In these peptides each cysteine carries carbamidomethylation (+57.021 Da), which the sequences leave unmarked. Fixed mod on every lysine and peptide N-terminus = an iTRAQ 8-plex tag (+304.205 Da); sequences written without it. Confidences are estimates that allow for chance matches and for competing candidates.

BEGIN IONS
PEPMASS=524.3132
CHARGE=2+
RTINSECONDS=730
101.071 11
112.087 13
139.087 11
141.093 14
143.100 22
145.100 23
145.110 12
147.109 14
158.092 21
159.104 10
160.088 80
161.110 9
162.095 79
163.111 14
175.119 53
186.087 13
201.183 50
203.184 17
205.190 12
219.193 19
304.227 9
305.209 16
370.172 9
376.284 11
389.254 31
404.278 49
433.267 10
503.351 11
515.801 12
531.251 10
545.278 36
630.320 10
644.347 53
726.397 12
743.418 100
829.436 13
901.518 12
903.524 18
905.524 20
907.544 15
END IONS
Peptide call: VVGQQGR (80%)
Neutral mass: 1046.612 Da
Ion assignments:
| m/z | ion |
|---|---|
| 101.07 | imm. Q |
| 112.09 | imm. R-NH3 |
| 158.09 | y1-NH3+ |
| 175.12 | y1+ |
| 376.28 | a1+ |
| 404.28 | b1+ |
| 503.35 | b2+ |
| 515.80 | precursor-NH3++ |
| 545.28 | y5+ |
| 644.35 | y6+ |

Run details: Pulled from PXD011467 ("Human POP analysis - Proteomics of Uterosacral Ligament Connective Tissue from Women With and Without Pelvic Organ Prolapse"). Sample species: Homo sapiens. Tissue ground in liquid nitrogen, extracted in SDS/DTT/Tris buffer at 95 °C with sonication, tryptic digestion, iTRAQ labelling, LC-MS/MS on a Q Exactive. Conditions of this sample: material: uterosacral ligament connective tissue. Peptides were produced with trypsin as the protease. The mass spectrometer used for acquisition was Q Exactive.